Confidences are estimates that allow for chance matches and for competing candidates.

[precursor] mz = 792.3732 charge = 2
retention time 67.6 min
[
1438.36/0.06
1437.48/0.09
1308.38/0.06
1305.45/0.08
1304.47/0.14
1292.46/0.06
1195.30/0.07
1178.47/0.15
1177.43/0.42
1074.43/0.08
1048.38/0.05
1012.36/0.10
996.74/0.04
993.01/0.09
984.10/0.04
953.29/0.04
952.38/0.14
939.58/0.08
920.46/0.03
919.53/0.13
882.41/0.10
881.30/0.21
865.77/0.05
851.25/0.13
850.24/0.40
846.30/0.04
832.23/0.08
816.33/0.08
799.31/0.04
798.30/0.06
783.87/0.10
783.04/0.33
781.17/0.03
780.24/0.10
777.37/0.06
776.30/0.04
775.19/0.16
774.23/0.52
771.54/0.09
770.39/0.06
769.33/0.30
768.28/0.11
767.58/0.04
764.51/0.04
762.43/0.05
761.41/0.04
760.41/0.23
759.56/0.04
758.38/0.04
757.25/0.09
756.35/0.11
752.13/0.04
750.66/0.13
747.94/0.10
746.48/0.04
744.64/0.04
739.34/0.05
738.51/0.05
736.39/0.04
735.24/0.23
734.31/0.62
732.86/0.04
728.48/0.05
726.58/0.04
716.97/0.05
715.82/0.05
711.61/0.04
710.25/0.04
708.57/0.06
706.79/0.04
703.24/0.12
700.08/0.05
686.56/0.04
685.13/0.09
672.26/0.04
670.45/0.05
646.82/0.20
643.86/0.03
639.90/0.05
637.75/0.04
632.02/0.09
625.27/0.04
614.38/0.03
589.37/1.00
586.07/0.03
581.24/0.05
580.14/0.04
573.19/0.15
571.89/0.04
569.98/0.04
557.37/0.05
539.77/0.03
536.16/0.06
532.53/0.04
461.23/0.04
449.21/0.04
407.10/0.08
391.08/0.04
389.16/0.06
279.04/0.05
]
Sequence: SGFDPQAM[Oxidation]PTFLEK
How sure: 0.99
Theoretical neutral mass: 1582.7337 Da
Matched intensity: 46%
Backbone bonds with an ion: 7 of 13
Protein match: Beta-barrel assembly-enhancing protease (bepA, Q8XAD2)
Taxon: Escherichia coli
Fragment assignments:
y4: 536.16
y6: 734.31
y7: 881.30
y8: 952.38
y10: 1177.43
y10^2: 589.37
y11: 1292.46
y11^2: 646.82
b4: 407.10
b7: 703.24
b8: 850.24
b10: 1048.38
b13: 1437.48
b7-18: 685.13
b8-18: 832.23
precursor-18^2: 783.04
y6 iso1: 735.24
b8 iso1: 851.25
y7 iso1: 882.41
y8 iso1: 953.29
y10 iso1: 1178.47
b13 iso1: 1438.36

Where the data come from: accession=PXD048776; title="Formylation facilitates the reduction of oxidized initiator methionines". The analysed material came from Escherichia coli. Conditions of this sample: method: C18 nanoLC, Orbitrap Fusion Lumos, positive mode, DDA CID. Enzymatic digestion was performed using trypsin. Peptide fragmentation: CID. Fragment m/z values are accurate only to about 0.5.